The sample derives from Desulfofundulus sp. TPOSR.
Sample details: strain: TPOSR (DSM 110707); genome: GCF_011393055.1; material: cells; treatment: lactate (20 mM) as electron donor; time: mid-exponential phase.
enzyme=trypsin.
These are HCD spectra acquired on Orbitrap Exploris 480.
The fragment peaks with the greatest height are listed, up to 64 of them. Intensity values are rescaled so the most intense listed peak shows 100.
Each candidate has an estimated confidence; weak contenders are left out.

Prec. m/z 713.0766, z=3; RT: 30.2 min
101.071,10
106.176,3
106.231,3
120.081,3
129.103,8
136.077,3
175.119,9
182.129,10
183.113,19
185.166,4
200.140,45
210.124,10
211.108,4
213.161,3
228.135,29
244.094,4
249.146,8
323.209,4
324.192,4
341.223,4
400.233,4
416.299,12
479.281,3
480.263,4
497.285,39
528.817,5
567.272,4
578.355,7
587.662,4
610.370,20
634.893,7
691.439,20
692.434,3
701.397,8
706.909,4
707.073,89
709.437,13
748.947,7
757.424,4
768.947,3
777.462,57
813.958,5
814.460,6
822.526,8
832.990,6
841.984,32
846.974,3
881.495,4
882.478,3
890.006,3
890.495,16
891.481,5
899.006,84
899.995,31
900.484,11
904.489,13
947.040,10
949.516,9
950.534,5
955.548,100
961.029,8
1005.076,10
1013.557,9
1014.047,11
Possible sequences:
- QVINEGDILVALGRNEKLR - 99%
Molecular formula: C92H161N29O29
Calculated mass: 2136.2015 Da
Error: +3.0 ppm
Explained intensity: 67%
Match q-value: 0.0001
Protein match: Trk system potassium uptake protein TrkA (SAMN02745219_01385, A0A1M6F708)
Neutral mass: 2136.208 Da
Ions assigned:
  175.119 y1+
  416.299 y3+
  528.817 y9++
  578.355 y10++
  634.893 y11++
  691.439 y12++
  748.947 y13++
  777.462 y14++
  841.984 y15++
  899.006 y16++
  955.548 y17++
  1005.076 y18++
  228.135 b2+
  341.223 b3+
  768.947 y14-NH3++
  890.006 y16-H2O++
  890.495 y16-NH3++
  947.040 y17-NH3++
  210.124 b2-H2O+
  211.108 b2-NH3+
  323.209 b3-H2O+
  324.192 b3-NH3+
  567.272 b5-NH3+
  101.071 a1+
  200.140 a2+
  707.073 precursor-H2O+++
  185.166 internal VI-CO
  213.161 internal VI
  244.094 internal NE